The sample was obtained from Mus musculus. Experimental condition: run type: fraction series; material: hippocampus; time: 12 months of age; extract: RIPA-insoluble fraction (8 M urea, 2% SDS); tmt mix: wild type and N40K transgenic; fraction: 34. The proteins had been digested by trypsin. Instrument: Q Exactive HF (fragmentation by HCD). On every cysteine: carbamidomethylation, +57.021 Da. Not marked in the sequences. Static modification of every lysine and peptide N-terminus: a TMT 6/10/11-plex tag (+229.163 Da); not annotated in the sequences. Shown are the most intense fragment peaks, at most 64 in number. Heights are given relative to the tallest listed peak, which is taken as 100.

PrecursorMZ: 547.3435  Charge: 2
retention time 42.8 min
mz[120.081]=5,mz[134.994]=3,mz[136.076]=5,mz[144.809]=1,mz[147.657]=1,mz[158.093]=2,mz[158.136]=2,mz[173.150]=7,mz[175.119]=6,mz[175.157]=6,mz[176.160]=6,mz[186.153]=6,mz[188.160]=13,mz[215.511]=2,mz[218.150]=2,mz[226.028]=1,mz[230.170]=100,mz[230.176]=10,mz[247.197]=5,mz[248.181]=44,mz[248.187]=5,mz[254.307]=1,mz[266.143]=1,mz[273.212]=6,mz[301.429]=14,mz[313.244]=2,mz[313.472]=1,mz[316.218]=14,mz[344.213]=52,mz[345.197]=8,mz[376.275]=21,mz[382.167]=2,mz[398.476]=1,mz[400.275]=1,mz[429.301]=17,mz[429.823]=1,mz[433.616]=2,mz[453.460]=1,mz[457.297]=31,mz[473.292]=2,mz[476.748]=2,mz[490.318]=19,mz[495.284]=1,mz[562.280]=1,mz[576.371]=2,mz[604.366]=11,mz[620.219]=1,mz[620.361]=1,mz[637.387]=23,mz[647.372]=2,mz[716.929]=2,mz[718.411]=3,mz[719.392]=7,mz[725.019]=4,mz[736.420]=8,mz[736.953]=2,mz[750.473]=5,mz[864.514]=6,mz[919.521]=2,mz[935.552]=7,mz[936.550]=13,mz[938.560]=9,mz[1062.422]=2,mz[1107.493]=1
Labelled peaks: 120.081 imm(F); 230.170 whole tag; 376.275 y1; 400.275 b2; 429.301 a3; 457.297 b3; 620.361 y4-NH3; 637.387 y4; 718.411 b6
Top hit: LGGGGFK [0.45]